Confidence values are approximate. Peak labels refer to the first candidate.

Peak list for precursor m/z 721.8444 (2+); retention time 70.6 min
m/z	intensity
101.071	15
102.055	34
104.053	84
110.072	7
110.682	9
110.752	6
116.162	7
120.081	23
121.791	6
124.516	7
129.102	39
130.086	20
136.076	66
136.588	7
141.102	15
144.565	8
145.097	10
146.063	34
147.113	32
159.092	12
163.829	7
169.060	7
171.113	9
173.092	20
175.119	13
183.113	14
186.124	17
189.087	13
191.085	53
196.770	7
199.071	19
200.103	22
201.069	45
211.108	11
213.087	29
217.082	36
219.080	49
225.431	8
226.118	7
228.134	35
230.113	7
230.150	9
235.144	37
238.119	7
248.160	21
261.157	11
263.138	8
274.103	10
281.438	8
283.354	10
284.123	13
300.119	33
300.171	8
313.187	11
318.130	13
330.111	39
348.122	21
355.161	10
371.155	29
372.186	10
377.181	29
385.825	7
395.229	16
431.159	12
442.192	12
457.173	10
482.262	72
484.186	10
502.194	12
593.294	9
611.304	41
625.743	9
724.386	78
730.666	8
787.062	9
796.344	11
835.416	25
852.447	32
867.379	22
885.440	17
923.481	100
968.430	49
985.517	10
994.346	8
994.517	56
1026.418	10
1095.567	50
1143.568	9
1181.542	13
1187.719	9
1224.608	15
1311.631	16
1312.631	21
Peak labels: 147.113 (y_1 +K), 248.160 (y_2 +T), 395.229 (y_3 +F), 482.262 (y_4 +S), 611.304 (y_5 +E), 724.386 (y_6 +L), 852.447 (y_7 +Q), 923.481 (y_8 +A), 994.517 (y_9 +A), 1095.567 (y_10 +T), 1224.608 (y_11 +E), 1311.631 (y_12 +S), 219.080 (b_2 +MS), 348.122 (b_3 +E), 129.102 (y_1-H2O), 130.086 (y_1-NH3), 230.150 (y_2-H2O), 593.294 (y_5-H2O), 835.416 (y_7-NH3), 201.069 (b_2-H2O), 330.111 (b_3-H2O), 431.159 (b_4-H2O), 502.194 (b_5-H2O), 191.085 (a_2), 145.097 (int TA-CO), 173.092 (int TA), 189.087 (int SE-CO), 199.071 (int SE-H2O), 200.103 (int AQ), 217.082 (int SE), 300.119 (int SET-H2O), 313.187 (int AQL), 318.130 (int SET), 372.186 (int TAAQ), 101.071 (immonium Q), 102.055 (immonium E), 104.053 (immonium M), 120.081 (immonium F), 1312.631 (y_12 M+1)
First choice: MSETAAQLESFTK
Probability: 0.99
Competing matches: none
Modifications: none
Error: -1.1 ppm
Bond coverage: 12 of 12
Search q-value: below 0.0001
Protein match: Presequence protease, mitochondrial (pitrm1, A0A8C4IBN6)
Organism: Dicentrarchus labrax
Order not fixed by the main ion series: none

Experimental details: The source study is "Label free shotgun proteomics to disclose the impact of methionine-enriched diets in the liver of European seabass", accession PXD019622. Sample from Dicentrarchus labrax. Liver protein extracted in urea/thiourea/CHAPS, 2-D cleanup, SP3 preparation, Trypsin/LysC digestion; nanoLC on 50 cm C18 EASY-Spray column coupled to Q Exactive, positive DDA top-10 HCD; TOP3 precursor-intensity label-free quantification. Sample conditions: material: liver; time: 85 days of feeding. The sample was digested using trypsin. The peptides were measured on Q Exactive.